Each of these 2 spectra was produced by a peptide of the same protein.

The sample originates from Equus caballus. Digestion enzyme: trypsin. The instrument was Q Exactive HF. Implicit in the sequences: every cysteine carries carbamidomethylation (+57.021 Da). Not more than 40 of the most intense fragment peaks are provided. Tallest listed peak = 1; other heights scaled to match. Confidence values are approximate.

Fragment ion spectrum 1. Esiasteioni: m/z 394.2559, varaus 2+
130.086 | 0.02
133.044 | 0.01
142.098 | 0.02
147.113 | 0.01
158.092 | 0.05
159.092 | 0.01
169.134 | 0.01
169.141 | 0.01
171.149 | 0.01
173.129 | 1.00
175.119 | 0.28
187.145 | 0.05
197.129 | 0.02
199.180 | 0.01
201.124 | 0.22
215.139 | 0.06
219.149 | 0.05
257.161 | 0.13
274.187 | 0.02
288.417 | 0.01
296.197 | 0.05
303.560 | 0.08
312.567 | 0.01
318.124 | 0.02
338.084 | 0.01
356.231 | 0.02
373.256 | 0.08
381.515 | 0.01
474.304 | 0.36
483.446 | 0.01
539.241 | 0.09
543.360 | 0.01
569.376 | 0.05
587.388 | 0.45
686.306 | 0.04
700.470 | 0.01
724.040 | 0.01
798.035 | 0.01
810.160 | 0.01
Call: SLLTVVR
How sure: confident
Alternative assignments: none
Peak labels:
175.119  y1+
274.187  y2+
373.256  y3+
474.304  y4+
587.388  y5+
700.470  y6+
201.124  b2+
158.092  y1-NH3+
257.161  y2-NH3+
356.231  y3-NH3+
569.376  y5-H2O+
296.197  b3-H2O+
173.129  a2+
187.145  int. LT-CO
197.129  int. LT-H2O
215.139  int. LT

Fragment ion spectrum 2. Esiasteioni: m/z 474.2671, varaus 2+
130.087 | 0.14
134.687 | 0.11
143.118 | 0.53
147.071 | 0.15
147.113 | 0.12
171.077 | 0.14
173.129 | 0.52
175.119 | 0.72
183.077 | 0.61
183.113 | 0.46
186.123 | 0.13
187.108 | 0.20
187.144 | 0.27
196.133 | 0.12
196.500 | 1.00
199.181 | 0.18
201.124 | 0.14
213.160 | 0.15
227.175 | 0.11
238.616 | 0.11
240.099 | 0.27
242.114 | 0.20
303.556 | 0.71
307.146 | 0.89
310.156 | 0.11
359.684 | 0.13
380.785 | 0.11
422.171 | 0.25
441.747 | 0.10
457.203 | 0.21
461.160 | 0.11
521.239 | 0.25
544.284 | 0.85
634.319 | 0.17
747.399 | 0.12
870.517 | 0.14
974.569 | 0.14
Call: VTLIVDCK
How sure: confident
Alternative assignments: none
Peak labels:
147.113  y1+
307.146  y2+
422.171  y3+
521.239  y4+
634.319  y5+
201.124  b2+
130.087  y1-NH3+
183.113  b2-H2O+
173.129  a2+

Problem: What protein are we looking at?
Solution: Collagen alpha-2(XI) chain (COL11A2, A0A9L0SVZ6).